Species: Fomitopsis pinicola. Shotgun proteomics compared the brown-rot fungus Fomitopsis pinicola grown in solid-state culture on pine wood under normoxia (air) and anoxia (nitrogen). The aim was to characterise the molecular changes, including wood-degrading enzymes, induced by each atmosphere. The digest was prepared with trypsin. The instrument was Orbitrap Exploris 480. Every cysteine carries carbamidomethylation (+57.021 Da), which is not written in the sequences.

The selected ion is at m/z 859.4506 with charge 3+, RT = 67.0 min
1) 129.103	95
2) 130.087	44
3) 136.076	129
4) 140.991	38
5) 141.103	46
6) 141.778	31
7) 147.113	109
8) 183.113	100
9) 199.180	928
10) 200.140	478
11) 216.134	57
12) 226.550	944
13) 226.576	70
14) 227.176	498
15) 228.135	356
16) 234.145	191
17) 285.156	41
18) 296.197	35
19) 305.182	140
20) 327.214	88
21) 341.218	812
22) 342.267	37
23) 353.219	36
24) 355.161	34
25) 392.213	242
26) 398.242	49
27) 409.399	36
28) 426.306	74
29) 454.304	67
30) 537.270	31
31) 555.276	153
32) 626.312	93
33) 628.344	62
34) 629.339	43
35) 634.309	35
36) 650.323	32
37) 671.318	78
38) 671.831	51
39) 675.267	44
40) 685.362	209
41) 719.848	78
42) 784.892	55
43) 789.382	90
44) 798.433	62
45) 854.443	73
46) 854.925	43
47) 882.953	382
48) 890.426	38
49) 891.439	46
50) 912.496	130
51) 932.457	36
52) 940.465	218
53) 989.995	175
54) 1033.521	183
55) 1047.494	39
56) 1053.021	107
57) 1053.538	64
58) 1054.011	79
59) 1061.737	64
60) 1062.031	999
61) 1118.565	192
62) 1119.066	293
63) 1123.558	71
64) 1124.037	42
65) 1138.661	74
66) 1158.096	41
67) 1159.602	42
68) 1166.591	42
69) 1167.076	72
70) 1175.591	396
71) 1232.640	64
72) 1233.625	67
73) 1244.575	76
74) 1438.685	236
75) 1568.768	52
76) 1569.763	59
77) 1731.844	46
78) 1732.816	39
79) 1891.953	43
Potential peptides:
  IINIGSVDGLRPPPQETYAYSASK | 99%
Formula: C115H182N30O37 | Share of listed intensity explained: 74% | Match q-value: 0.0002 | From protein: NAD-binding protein (FOMPIDRAFT_162356, S8DWL2) | Precursor neutral mass: 2575.330 Da | Order not fixed by the main ion series: L10-R11, P14-E16
Fragment matches:
mz,ion
129.10,y1-H2O
130.09,y1-NH3
136.08,imm. Y
147.11,y1
199.18,a2
200.14,IN-CO internal
216.13,y2-H2O
227.18,b2
228.14,IN internal
234.15,y2
285.16,NIG internal
305.18,y3
327.21,GLR internal
341.22,b3
355.16,PQE internal
392.21,y4
398.24,INIG internal
426.31,a4
454.30,b4
537.27,y5-H2O
555.28,y5
626.31,y6
671.32,y12^2+
719.85,y13^2+
789.38,y7
854.44,y15^2+
882.95,y16^2+
890.43,y8
940.47,y17^2+
990.00,y18^2+
1033.52,y19^2+
1053.02,y20-H2O^2+
1062.03,y20^2+
1118.57,y21^2+
1119.07,y21^2+ isotope
1138.66,b11
1166.59,y22-H2O^2+
1167.08,y22-NH3^2+
1175.59,y22^2+
1244.58,y11
1438.69,y13